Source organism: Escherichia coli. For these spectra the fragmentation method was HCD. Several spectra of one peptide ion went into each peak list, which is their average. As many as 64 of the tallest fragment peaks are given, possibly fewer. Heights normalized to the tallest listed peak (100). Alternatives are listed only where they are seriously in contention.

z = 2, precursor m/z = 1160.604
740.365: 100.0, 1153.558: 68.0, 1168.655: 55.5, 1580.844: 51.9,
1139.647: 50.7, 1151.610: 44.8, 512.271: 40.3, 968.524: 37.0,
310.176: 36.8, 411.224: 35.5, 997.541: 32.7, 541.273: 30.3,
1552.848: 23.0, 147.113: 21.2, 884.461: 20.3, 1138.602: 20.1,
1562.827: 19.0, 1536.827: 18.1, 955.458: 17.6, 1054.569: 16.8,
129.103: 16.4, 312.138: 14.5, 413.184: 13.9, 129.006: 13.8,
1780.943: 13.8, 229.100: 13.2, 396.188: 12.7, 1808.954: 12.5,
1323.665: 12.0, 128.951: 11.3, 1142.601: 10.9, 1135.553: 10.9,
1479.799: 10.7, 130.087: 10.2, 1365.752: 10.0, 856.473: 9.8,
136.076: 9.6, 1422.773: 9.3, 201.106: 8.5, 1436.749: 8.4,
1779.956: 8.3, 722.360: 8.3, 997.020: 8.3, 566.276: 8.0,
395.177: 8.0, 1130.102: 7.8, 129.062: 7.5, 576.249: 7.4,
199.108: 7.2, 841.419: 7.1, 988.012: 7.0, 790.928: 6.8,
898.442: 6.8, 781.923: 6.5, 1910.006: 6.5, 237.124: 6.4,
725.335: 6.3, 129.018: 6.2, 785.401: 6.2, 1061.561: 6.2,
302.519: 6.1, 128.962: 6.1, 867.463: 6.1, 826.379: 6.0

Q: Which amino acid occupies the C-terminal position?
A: The residue is lysine (K).

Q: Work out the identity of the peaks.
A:
129.103 → y1-H2O
130.087 → y1-NH3
136.076 → immonium Y
147.113 → y1
199.108 → b2
201.106 → int. PM-CO
229.100 → int. PM
310.176 → y2
411.224 → y3
512.271 → y4
541.273 → b5
722.360 → y6-H2O
740.365 → y6
781.923 → b16-H2O++
785.401 → b7
790.928 → b16++
841.419 → y7
856.473 → a8
884.461 → b8
898.442 → y8
955.458 → y9
968.524 → y18++
997.020 → b20-H2O++
997.541 → b9
1054.569 → b10
1061.561 → y20++
1135.553 → y11-H2O
1151.610 → p-H2O++
1153.558 → y11
1323.665 → y13
1365.752 → b13
1422.773 → b14
1436.749 → y14
1479.799 → b15
1552.848 → a16
1562.827 → b16-H2O
1580.844 → b16
1779.956 → y17
1780.943 → a18
1808.954 → b18
1910.006 → b19

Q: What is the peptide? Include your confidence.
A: PTADRPFVLGLPTGGTPMTTYK
Estimated confidence: very strong, 99%
Could also be: -

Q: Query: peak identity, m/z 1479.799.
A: m/z 1479.799, ion b15, the first 15 residues (PTADRPFVLGLPTGG), charge 1+.